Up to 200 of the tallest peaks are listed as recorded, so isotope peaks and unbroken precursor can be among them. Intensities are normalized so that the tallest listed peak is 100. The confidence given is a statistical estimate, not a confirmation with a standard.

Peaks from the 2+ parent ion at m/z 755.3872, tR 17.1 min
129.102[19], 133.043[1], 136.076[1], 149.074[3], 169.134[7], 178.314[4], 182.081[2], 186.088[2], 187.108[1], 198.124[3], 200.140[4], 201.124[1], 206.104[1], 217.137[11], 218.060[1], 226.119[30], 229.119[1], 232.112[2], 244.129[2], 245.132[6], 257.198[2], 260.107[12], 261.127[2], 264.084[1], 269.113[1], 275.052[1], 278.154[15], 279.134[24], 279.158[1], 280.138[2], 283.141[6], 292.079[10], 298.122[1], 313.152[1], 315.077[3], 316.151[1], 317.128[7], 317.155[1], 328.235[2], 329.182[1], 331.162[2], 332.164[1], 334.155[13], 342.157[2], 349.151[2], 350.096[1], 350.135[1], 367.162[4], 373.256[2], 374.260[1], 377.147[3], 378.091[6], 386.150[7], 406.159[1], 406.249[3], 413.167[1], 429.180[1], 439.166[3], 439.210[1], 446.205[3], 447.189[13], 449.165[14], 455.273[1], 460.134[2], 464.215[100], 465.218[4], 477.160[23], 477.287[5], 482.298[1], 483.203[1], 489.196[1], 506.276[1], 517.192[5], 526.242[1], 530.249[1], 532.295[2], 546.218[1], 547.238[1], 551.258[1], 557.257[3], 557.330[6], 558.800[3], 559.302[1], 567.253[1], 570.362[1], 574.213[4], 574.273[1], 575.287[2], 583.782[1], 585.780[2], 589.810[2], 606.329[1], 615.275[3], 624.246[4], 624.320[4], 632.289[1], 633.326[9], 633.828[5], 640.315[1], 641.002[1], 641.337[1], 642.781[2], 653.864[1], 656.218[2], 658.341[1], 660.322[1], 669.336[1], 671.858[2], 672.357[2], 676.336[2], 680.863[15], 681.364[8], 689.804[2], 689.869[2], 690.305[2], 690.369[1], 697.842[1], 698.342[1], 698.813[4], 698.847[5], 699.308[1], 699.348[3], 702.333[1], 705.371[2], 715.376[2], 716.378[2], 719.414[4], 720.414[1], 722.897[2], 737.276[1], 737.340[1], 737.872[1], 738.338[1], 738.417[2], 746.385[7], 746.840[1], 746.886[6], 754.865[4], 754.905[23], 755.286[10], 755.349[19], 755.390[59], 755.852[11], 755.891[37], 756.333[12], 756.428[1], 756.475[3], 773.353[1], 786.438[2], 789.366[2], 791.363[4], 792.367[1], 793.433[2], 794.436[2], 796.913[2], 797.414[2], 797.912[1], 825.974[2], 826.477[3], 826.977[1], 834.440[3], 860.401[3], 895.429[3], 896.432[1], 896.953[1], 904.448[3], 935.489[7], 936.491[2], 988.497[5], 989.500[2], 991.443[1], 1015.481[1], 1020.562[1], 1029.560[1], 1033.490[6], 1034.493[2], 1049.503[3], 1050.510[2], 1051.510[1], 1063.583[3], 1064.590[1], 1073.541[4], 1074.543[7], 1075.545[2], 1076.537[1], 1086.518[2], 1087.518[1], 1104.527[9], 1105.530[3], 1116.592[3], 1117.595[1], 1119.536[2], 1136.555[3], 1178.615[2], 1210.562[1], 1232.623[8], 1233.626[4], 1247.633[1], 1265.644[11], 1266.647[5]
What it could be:
- LMSDKTDLEAKKM, 0.99
Molecular formula: C63H112N16O22S2
Explained intensity: 35%
Backbone bonds with an ion: 12 of 12
Source protein: Mannosyl-oligosaccharide 1,2-alpha-mannosidase IA (MAN1A1, P33908)
Position in protein: 424-436
Species: Homo sapiens
Measured neutral mass: 1508.760 Da
Labelled peaks: 755.390 precursor^2+ | 755.891 precursor^2+ M+1 | 278.154 y2 | 680.863 b12^2+ | 447.189 b4 | 217.137 a2 | 1265.644 y11 | 1104.527 b10 | 633.326 y11^2+ | 1232.623 b11 | 681.364 b12^2+ M+1 | 935.489 y8 | 746.385 precursor-H2O^2+ | 1033.490 b9 | 746.886 precursor-H2O^2+ M+1 | 245.132 b2 | 698.847 y12^2+ | 1266.647 y11 M+1 | 477.287 y4 | 633.828 y11^2+ M+1 | 791.363 b7 | 624.320 y11-H2O^2+ | 719.414 y6 | 1233.626 b11 M+1 | 1063.583 y9 | 1105.530 b10 M+1 | 406.249 y3 | 699.348 y12^2+ M+1 | 904.448 b8 | 834.440 y7 | 532.295 y9^2+ | 1034.493 b9 M+1 | 671.858 b12-H2O^2+ | 1086.518 b10-H2O | 331.162 internal SDK | 1178.615 y10 | 261.127 y2-NH3 | 575.287 b5 | 676.336 b6 | 328.235 internal AKK | 936.491 y8 M+1 | 672.357 b12-H2O^2+ M+1 | 589.810 y10^2+ | 792.367 b7 M+1 | 1015.481 b9-H2O | 606.329 y5 | 1064.590 y9 M+1 | 773.353 b7-H2O | 313.152 internal SDK-H2O | 1076.537 a10 | 1247.633 y11-H2O | 329.182 internal EAK | 279.158 y2 M+1 | 1087.518 b10-H2O M+1 | 429.180 b4-H2O | 720.414 y6 M+1

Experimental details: The sample material stems from Homo sapiens. Conditions of this sample: method: Orbitrap Fusion Lumos, chymotrypsin digest, EThcD. The digest was prepared with chymotrypsin. The method of fragmentation was HCD.